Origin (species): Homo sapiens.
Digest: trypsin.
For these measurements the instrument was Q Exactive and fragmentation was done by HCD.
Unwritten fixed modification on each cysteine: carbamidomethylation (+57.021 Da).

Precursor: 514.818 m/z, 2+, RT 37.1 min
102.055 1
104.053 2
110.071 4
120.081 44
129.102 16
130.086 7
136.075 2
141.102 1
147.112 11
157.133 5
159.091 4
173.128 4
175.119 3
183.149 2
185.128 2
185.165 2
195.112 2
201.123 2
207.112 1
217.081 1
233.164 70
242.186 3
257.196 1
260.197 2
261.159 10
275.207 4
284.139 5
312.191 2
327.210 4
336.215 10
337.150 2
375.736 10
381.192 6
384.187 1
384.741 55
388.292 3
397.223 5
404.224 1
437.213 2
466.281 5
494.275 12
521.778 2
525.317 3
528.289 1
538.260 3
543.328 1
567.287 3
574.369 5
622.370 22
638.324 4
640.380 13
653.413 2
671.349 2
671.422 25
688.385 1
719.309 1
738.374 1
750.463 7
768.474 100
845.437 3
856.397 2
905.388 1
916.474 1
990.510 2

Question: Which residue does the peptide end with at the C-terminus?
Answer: Residue: lysine (K).

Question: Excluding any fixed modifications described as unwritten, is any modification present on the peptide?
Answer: Modifications to report: none.

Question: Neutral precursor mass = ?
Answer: Neutral mass: 1027.621 Da; formula: (m/z − 1.00728) × 2.

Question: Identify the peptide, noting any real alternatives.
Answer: FIPPWLKK
Confidence: 0.99

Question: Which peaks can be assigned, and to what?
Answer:
ion	m/z
immonium F	120.081
y1-H2O	129.102
y1-NH3	130.086
y1	147.112
immonium W	159.091
int(PP)	195.112
a2	233.164
int(LK)	242.186
y2-H2O	257.196
b2	261.159
y2	275.207
int(PW)	284.139
y5++	336.215
int(PPW)	381.192
y6++	384.741
y3	388.292
int(PWL)	397.223
int(IPPW)	494.275
int(PWLK)	525.317
y4	574.369
int(PPWLK)	622.370
y5	671.422
y6	768.474

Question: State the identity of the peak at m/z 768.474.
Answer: m/z 768.474, ion y6, the last 6 residues (PPWLKK), charge 1+.

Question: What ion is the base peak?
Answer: Ion: y6. m/z: 768.474. Corresponds to the last 6 residues (PPWLKK), charge 1+.